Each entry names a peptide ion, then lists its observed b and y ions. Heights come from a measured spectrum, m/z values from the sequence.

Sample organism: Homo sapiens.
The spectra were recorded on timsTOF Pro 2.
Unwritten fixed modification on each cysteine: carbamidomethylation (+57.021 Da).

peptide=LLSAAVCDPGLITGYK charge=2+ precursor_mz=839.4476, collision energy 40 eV
367.198	41	y3
456.282	100	b5
468.245	53	y4
555.350	76	b6
581.329	89	y5
830.408	40	b8
848.488	35	y8
963.515	49	y9
1123.545	52	y10
1222.614	42	y11
1293.651	19	y12
1364.688	38	y13
1451.720	29	y14

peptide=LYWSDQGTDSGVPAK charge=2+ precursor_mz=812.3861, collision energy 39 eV
277.155	82	b2
315.203	100	y3
463.234	38	b3
471.293	25	y5
550.266	33	b4
558.325	24	y6
665.293	19	b5
774.399	20	y8
793.352	29	b6
831.421	40	y9
951.421	17	b8
959.479	46	y10
1074.506	30	y11
1161.538	14	y12
1309.570	11	b12
1347.618	23	y13

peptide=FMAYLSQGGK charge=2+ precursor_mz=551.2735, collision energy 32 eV
279.116	11	b2
350.153	11	b3
389.214	16	y4
476.246	46	y5
513.217	18	b4
589.330	44	y6
626.301	14	b5
752.394	24	y7
823.431	100	y8
954.471	9	y9

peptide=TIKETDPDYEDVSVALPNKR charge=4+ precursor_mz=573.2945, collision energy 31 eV
417.257	28	y3
442.769	22	y8++
450.719	47	b8++
472.277	38	b4
492.303	59	y9++
514.310	100	y4
549.817	39	y10++
573.324	38	b5
596.772	45	b10++
614.338	30	y11++
627.394	44	y5
688.351	64	b6
695.870	40	y12++
698.431	69	y6
753.383	42	y13++
797.499	18	y7
801.910	32	y14++
884.531	49	y8
900.431	25	b8
983.600	20	y9
1063.494	25	b9
1098.627	25	y10

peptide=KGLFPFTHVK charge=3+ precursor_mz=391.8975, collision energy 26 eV
299.208	49	b3
364.708	53	y6++
383.240	100	y3
446.276	90	b4
484.288	49	y4
543.329	36	b5
631.356	46	y5
690.397	31	b6
728.409	40	y6
928.504	20	b8

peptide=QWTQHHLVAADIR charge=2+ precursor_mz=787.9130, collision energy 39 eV
288.203	55	y2
315.145	96	b2
474.267	60	y4
545.304	100	y5
644.373	60	y6
681.310	83	b5
757.457	87	y7
818.369	67	b6
894.516	37	y8
1031.574	43	y9
1260.681	42	y11
1287.623	89	b11

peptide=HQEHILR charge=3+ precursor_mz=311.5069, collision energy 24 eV
266.125	40	b2
288.203	100	y2
395.167	58	b3
538.346	74	y4
667.389	73	y5

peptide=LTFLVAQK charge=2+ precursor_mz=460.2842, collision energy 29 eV
215.139	5	b2
275.171	7	y2
346.208	36	y3
362.207	15	b3
445.277	45	y4
475.292	4	b4
558.361	49	y5
574.360	1	b5
645.397	5	b6
705.429	100	y6
773.456	2	b7
806.477	46	y7

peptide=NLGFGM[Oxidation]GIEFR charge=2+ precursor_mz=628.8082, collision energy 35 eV
228.134	38	b2
285.156	47	b3
322.187	45	y2
432.224	31	b4
564.314	17	y4
621.336	60	y5
768.371	100	y6
825.392	42	y7
972.461	31	y8
1029.482	47	y9

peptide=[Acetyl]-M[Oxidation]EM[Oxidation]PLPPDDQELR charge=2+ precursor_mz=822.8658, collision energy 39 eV
319.096	46	b2
466.131	87	b3
545.304	38	y4
563.184	61	b4
660.331	37	y5
676.268	100	b5
773.321	17	b6
872.411	24	y7
969.464	82	y8
1082.548	26	y9
1179.600	22	y10
1326.636	42	y11